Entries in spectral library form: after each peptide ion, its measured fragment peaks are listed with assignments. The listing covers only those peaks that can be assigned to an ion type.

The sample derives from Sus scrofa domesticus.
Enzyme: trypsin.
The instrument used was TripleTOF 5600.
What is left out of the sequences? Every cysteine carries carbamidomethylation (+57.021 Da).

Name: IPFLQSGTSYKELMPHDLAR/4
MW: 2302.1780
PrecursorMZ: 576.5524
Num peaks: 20
183.149 12 a2
216.097 8 internal QS
354.699 21 y6++
358.212 16 b3
359.240 29 y3
474.270 33 y4
486.275 20 internal PFLQ
487.259 12 y12+++
611.329 16 y5
698.363 12 y18+++
708.376 100 y6
839.433 25 y7
852.917 25 y15++
913.486 97 b9-H2O
916.950 20 y16++
952.509 17 y8
1081.551 24 y9
1209.657 8 y10
1459.738 4 y12
2190.116 56 y19
Estimated confidence: 0.99